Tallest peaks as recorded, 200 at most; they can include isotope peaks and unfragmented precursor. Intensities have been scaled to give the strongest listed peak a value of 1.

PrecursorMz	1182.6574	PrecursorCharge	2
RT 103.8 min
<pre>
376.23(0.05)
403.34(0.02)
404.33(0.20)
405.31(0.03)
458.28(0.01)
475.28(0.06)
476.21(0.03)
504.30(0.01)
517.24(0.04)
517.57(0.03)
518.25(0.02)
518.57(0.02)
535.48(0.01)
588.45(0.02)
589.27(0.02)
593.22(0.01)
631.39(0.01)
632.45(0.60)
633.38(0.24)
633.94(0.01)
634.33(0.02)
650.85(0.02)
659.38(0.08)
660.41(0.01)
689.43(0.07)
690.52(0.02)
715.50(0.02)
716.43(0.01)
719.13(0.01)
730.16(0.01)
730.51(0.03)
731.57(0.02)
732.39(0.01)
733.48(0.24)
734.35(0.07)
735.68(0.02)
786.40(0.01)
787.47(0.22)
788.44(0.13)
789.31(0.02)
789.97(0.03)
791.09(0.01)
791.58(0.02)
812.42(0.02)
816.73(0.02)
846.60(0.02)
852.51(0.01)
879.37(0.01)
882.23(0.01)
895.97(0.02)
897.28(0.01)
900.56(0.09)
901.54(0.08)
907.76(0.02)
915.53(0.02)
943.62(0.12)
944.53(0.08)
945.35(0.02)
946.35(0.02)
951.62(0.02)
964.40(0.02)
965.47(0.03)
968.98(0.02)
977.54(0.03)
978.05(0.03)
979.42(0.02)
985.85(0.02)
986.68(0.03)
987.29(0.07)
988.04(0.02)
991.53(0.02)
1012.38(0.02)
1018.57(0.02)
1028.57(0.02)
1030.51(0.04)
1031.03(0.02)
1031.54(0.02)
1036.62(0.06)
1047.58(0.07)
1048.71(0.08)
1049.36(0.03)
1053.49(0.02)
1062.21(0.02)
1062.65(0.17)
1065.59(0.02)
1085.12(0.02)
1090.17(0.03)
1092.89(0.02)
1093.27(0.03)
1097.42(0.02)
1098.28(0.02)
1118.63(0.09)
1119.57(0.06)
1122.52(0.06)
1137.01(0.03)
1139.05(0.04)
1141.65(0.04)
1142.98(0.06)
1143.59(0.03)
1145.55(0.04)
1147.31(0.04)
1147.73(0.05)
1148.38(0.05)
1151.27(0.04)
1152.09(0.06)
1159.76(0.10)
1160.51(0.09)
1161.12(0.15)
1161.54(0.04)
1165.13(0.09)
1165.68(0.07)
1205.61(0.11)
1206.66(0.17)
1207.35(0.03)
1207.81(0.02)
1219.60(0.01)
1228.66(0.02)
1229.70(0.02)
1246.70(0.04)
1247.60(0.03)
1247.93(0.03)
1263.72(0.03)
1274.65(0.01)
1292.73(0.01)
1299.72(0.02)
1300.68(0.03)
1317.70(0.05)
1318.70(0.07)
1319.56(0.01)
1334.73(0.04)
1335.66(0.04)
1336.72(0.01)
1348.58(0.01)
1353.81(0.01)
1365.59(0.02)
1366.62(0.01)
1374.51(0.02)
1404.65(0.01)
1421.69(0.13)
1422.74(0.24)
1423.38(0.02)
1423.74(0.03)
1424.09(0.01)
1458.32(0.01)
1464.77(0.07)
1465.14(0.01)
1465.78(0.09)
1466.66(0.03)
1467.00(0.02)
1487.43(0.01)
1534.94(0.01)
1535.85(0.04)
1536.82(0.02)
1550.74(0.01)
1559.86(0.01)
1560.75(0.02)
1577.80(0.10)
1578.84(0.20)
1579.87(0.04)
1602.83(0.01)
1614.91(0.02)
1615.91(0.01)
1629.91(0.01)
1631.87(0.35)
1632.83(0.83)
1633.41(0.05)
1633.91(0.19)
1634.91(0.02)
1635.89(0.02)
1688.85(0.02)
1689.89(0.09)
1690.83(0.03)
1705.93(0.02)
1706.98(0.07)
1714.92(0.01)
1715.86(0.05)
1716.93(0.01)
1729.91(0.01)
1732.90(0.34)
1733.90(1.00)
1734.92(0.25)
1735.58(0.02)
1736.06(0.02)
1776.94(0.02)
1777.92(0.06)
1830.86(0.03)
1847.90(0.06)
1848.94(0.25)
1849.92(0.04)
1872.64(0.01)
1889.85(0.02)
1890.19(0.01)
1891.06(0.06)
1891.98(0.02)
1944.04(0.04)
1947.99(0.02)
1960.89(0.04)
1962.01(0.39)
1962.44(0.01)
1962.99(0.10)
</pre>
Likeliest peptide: (+304.21)-VLDTPISESAFIGAAIGAATR
P(correct): 99%
Also possible: none found
PTMs: a TMTpro tag on the N-terminus | Molecular formula: C99[13C]7H175N25[15N]2O33 | Calculated monoisotopic mass: 2363.3021 Da | Matched intensity: 34% | Bond coverage: 15 of 20 | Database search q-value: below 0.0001 | Precursor neutral mass: 2363.300 Da | Residues the ladder does not order: P5-I6, G17-R21
Peak identities:
y_5	475.28
y_6 +I	588.45
y_7 +A	659.38
y_8 +A	730.51
y_9 +G	787.47
y_10 +I	900.56
y_11 +F	1047.58
y_12 +A	1118.63
y_13 +S	1205.61
y_14 +E	1334.73
y_15 +S	1421.69
y_17 +PI	1631.87
y_18 +T	1732.90
y_19 +D	1847.90
b_1 +(+304.21)-V	404.33
b_3 +LD	632.45
b_4 +T	733.48
b_6 +PI	943.62
b_8 +SE	1159.76
b_9 +S	1246.70
b_11 +AF	1464.77
b_12 +I	1577.80
b_15 +GAA	1776.94
y_20-NH3	1944.04
b_4-H2O	715.50
b_8-H2O	1141.65
b_10-H2O	1299.72
a_1	376.23
b_1 iso1	405.31
b_3 iso1	633.38
y_7 iso1	660.41
b_4-H2O iso1	716.43
y_8 iso1	731.57
b_4 iso1	734.35
y_9 iso1	788.44
b_6 iso1	944.53
y_12 iso1	1119.57
b_9 iso1	1247.60
y_14 iso1	1335.66

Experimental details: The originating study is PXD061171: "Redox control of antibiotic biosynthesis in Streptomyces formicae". Sample: Streptomyces formicae. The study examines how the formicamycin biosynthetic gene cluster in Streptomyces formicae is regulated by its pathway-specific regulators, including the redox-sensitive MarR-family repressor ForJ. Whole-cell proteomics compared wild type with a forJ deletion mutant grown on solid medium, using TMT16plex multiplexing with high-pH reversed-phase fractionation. Protein digestion was performed with trypsin. The instrument was Orbitrap Eclipse, and the fragmentation method was CID. The fragment scans are low resolution (about ±0.5 m/z).